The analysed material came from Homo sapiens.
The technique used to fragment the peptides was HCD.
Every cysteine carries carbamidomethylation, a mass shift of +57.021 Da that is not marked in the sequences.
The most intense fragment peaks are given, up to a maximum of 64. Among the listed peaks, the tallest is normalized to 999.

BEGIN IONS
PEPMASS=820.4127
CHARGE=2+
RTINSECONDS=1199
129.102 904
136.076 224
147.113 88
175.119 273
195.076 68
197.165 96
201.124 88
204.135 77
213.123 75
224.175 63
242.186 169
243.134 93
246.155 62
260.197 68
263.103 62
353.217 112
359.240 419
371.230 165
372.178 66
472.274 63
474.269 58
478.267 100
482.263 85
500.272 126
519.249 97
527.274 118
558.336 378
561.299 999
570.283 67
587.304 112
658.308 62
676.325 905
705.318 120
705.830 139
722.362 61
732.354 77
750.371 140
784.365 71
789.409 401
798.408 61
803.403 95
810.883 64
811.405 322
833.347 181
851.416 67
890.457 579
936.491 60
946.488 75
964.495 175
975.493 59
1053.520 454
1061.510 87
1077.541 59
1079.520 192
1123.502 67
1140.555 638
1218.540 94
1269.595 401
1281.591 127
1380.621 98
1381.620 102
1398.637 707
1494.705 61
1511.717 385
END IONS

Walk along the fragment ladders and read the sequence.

Precursor neutral mass is 1638.811 Da (m/z 820.4127, charge state 2+).

We read the y series from the C-terminus, starting from water plus a proton (19.018):
y1 175.119: +156.101 = R
y2 246.155: +71.036 = A
y3 359.240: +113.085 = L/I
y4 474.269: +115.029 = D
y5 561.299: +87.030 = S
y6 676.325: +115.026 = tentatively D
y7 789.409: +113.084 = L/I
y8 890.457: +101.048 = T
y9 1053.520: +163.063 = Y
y10 1140.555: +87.035 = S
y11 1269.595: +129.040 = E
y12 1398.637: +129.042 = E
y13 1511.717: +113.080 = L/I
What remains between the final y ion and the whole peptide (MH+)? 128.10 = K

Here is the b series, read from the N-terminus and starting from a proton (1.007):
b2 242.186: +241.179 = tentatively K + L/I, order unknown
b3 371.230: +129.044 = E
b4 500.272: +129.042 = E
b5 587.304: +87.032 = S
b6 750.371: +163.067 = Y
b7 851.416: +101.045 = T
b8 964.495: +113.079 = L/I
b9 1079.520: +115.025 = tentatively D
b11 1281.591: +202.071 = tentatively A + M, or D + S, order unknown
What remains between the final b ion and the whole peptide (MH+, less water)? 340.22 = residues not identified by this step

Partial sequence: KLEESYTL{115.025}SDLAR. L = Leu or Ile.

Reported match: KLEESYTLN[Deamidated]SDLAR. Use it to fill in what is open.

N[Deamidated] weighs 115.027, for the gap of 115.025.
Peptide mass: 1638.810 Da (calculated).

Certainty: confident, 99%
Annotation: Y immonium 136.076 | y1 175.119 | b2-H2O 224.175 | b2 242.186 | internal LE 243.134 | y2 246.155 | b3-H2O 353.217 | y3 359.240 | b3 371.230 | internal LEE 372.178 | a4 472.274 | y4 474.269 | b4-H2O 482.263 | b4 500.272 | y5 561.299 | b5-NH3 570.283 | b5 587.304 | y6-H2O 658.308 | y6 676.325 | b6-H2O 732.354 | b6 750.371 | y7 789.409 | precursor-H2O 2+ 811.405 | b7 851.416 | y8 890.457 | b8-H2O 946.488 | b8 964.495 | y9 1053.520 | b9-H2O 1061.510 | b9 1079.520 | y10 1140.555 | y11 1269.595 | b11 1281.591 | y12-H2O 1380.621 | y12-NH3 1381.620 | y12 1398.637 | y13-NH3 1494.705 | y13 1511.717